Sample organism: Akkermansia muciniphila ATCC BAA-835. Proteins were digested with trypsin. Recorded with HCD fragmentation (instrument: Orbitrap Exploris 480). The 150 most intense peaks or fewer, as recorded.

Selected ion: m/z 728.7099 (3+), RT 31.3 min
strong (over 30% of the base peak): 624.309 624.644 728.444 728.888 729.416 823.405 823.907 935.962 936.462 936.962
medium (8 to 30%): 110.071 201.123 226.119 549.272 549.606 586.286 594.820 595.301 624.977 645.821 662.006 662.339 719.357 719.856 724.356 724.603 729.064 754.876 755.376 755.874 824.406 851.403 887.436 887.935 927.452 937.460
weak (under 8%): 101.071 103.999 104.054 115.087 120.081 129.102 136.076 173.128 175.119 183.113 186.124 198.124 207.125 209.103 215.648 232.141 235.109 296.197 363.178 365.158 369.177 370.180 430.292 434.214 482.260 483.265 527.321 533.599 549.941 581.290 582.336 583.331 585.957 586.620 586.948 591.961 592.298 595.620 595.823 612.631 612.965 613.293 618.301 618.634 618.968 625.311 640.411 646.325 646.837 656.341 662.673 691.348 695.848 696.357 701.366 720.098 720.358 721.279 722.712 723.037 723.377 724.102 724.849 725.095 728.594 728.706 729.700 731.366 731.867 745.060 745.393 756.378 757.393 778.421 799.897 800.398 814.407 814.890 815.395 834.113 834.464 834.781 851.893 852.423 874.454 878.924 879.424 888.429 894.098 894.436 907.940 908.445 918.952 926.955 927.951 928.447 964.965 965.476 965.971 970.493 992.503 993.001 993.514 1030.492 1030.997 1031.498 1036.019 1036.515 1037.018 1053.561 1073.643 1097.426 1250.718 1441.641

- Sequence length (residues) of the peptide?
  19 residues.

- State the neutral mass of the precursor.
  The expression (m/z − 1.00728) × 3 evaluates to 2183.108 Da.

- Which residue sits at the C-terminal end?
  Arginine (R)

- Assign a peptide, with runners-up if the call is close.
  ISIPQHAFGWCGIQTDRVR, 99%

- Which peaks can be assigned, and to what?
  imm Q (101.071) | imm H (110.071) | imm F (120.081) | a2 (173.128) | y1 (175.119) | b2-H2O (183.113) | int. PQ-CO (198.124) | b2 (201.123) | int. HA (209.103) | y3^2 (215.648) | int. PQ (226.119) | b3-H2O (296.197) | int. PQH (363.178) | y3 (430.292) | int. PQHA (434.214) | y16^3 (624.309) | y16^3 isotope (624.644) | y16^3 2nd isotope (624.977) | y16^3 3rd isotope (625.311) | y11^2 (645.821) | y11^2 isotope (646.325) | y17^3 (662.006) | y17^3 isotope (662.339) | y17^3 2nd isotope (662.673) | y12^2 (719.357) | y12^2 isotope (719.856) | y12^2 2nd isotope (720.358) | precursor-H2O^3 (722.712) | precursor-NH3^3 (723.037) | precursor-NH3^3 isotope (723.377) | precursor^3 (728.706) | y13^2 (754.876) | y13^2 isotope (755.376) | y13^2 2nd isotope (755.874) | y13^2 3rd isotope (756.378) | y6-NH3 (757.393) | y14-H2O^2 (814.407) | y14-NH3^2 (814.890) | y14-NH3^2 isotope (815.395) | y14^2 (823.405) | y14^2 isotope (823.907) | y14^2 2nd isotope (824.406) | y15-NH3^2 (878.924) | y15-NH3^2 isotope (879.424) | y15^2 (887.436) | y15^2 isotope (887.935) | y15^2 2nd isotope (888.429) | y16-H2O^2 (926.955) | y16-NH3^2 (927.452) | y16-NH3^2 isotope (927.951) | y16-NH3^2 2nd isotope (928.447) | y16^2 (935.962) | y16^2 isotope (936.462) | y16^2 2nd isotope (936.962) | y16^2 3rd isotope (937.460) | y17^2 (992.503) | y17^2 isotope (993.001) | y18^2 (1036.019) | y18^2 isotope (1036.515) | y18^2 2nd isotope (1037.018)